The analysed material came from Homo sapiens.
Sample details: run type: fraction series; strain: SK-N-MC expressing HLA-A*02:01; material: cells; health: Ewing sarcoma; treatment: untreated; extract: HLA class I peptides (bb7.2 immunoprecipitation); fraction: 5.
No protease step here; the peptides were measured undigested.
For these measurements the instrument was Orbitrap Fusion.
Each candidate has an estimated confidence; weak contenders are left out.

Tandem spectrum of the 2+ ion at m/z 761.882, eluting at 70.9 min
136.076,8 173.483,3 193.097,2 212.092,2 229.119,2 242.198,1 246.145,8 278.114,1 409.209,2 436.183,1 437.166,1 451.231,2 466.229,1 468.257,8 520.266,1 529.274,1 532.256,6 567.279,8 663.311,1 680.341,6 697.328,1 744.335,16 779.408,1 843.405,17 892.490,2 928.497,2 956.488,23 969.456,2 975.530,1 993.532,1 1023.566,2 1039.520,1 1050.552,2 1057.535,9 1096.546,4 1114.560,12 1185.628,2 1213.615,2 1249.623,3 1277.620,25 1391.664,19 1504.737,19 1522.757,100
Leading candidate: RIM(ox)DPDVITGYNI
ID confidence: 99%
Other contenders: -
Mods: oxidation on M3
Matched intensity: 88%
Cleavages seen: 8 of 12
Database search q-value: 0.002
From protein: DNA polymerase delta catalytic subunit (POLD1, P28340)
Precursor neutral mass: 1521.749 Da
Order taken from the database: R1-D4, P5-D6
Matched peaks: {"precursor": 1522.757, "b11": 1277.620, "b8": 956.488, "b12": 1391.664, "b7": 843.405, "b6": 744.335, "b10": 1114.560, "b9": 1057.535, "imm Y": 136.076, "b4-CH4SO": 468.257, "y5": 567.279, "y2": 246.145, "b6-CH4SO": 680.341, "b4": 532.256, "b10-H2O": 1096.546, "a11": 1249.623, "y2-NH3": 229.119, "a8": 928.497, "b8-CH4SO": 892.490, "y3": 409.209, "b11-CH4SO": 1213.615, "b9-CH4SO": 993.532, "b7-CH4SO": 779.408, "b9-H2O²⁺": 520.266, "b9-H2O": 1039.520, "int. TGYN": 436.183, "y4": 466.229, "a2": 242.198, "b9²⁺": 529.274, "int. YN": 278.114}